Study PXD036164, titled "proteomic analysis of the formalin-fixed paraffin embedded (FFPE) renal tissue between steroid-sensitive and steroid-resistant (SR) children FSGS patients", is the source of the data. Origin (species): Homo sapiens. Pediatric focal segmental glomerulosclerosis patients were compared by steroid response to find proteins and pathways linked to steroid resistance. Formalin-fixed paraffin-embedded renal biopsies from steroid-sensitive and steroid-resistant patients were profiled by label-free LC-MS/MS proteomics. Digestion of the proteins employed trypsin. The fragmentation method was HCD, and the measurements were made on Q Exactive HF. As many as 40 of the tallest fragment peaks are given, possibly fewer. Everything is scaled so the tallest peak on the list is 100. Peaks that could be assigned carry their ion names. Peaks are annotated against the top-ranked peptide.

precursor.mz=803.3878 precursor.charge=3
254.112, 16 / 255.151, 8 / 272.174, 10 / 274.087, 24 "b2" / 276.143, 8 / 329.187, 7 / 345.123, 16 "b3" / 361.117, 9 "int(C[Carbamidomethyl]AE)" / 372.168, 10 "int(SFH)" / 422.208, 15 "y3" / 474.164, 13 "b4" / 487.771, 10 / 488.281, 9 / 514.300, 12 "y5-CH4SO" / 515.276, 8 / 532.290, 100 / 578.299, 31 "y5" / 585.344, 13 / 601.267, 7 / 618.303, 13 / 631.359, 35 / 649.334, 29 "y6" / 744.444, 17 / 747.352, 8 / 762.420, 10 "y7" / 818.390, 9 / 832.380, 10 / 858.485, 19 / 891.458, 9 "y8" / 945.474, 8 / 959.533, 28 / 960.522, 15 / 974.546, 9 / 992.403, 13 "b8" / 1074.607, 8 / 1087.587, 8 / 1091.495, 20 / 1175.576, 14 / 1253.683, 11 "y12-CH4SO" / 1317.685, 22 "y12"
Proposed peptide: [Acetyl]-AC[Carbamidomethyl]AEFSFHVPSLEELAGVM[Oxidation]QK, high, 99%
Mods: acetylation on the N-terminus, carbamidomethylation on C2 and oxidation on M19 | Molecular formula: C106H162N26O34S2 | Calculated monoisotopic mass: 2407.1188 Da | Error: +9.4 ppm | Bonds covered: 10 of 20 | Taxon: Homo sapiens | Observed mass: 2407.142 Da | Stretches of unproven order: A1-C2, F5-H8, P10-E13, G17-V18, M19-K21
Probably co-isolated: FDGALNVDLTEFQTNLVPYPR [z=3] - y2 272.174, y4 532.290, y5 631.359, y6 744.444, b8 832.380, y7 858.485, b9 945.474, y8 959.533, y9 1087.587